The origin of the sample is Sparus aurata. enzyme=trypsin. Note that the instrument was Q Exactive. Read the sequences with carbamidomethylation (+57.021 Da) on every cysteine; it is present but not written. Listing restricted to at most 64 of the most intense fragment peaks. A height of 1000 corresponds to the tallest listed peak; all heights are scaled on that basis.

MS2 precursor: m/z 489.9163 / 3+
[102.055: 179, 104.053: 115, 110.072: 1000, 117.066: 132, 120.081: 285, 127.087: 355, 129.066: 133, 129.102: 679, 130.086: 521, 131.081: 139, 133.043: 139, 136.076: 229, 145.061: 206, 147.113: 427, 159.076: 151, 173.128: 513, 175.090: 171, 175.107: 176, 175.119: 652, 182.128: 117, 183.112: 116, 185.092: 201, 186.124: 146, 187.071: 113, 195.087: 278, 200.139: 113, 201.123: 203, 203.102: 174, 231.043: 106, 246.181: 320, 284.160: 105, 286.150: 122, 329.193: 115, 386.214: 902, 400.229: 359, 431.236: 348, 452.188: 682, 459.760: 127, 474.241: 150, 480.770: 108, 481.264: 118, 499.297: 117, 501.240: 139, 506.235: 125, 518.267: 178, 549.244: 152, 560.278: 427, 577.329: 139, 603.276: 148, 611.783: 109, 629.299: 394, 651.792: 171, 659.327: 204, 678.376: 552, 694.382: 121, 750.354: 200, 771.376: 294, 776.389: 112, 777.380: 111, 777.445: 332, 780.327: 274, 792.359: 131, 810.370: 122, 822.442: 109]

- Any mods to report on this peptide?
  The answer is no.

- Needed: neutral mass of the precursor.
  Using (m/z − 1.00728) × 3, the mass is 1466.727 Da.

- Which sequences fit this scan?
  HGAGEPPAGPHVDVK
Confidence in the match: 99%
Alternative assignments: -

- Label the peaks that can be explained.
  147.113 [y1 +K] | 246.181 [y2 +V] | 694.382 [y6] | 822.442 [y8 +AG] | 195.087 [b2 +HG] | 452.188 [b5 +AGE] | 549.244 [b6 +P] | 611.783 [b13++] | 129.102 [y1-H2O] | 130.086 [y1-NH3] | 102.055 [imm. E] | 110.072 [imm. H]

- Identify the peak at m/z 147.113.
  The peak at m/z 147.113 is assigned to y1, which represents the last residue (K), charge 1+.

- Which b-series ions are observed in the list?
  b2, b5, b6 and b13.

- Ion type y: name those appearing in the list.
  y1, y2, y6 and y8.